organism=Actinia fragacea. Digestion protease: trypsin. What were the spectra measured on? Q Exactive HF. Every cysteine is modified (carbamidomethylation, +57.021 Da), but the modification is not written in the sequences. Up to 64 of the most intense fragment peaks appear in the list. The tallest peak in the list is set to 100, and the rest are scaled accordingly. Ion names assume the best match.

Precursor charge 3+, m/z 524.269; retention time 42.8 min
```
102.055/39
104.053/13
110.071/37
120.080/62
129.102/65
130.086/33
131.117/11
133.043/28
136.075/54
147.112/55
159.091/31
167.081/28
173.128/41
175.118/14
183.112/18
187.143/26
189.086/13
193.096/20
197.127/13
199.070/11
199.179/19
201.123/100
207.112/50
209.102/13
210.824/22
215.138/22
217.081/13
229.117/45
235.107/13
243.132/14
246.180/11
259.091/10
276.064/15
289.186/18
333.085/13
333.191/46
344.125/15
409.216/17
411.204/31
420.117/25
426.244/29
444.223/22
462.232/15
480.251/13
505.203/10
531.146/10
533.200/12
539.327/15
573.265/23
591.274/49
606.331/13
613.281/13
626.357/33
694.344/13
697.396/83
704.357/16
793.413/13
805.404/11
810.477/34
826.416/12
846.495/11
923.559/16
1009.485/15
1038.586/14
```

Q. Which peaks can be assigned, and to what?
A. {"a2": 201.123, "y7": 697.396, "y1-H2O": 129.102, "y1": 147.112, "b2": 229.117, "E immonium": 102.055, "H immonium": 110.071, "y8": 810.477, "y1-NH3": 130.086, "y6": 626.357, "y4": 426.244, "C(cam) immonium": 133.043, "int(SGCD)": 420.117, "y3": 289.186, "y4-NH3": 409.216, "y9": 923.559, "y5": 539.327, "y10": 1038.586, "int(GCD)": 333.085, "b5": 533.200, "a5": 505.203}

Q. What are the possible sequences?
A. VESGCDLLASIHAAK
ID confidence: 99%
Other possibilities: none close

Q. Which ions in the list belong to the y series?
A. y1, y3, y4, y5, y6, y7, y8, y9 and y10.

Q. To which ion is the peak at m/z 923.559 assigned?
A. m/z 923.559, ion y9, the last 9 residues (LLASIHAAK), charge 1+.

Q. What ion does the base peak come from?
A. The m/z 201.123 peak is a2, meaning the first 2 residues (VE), charge 1+, minus CO.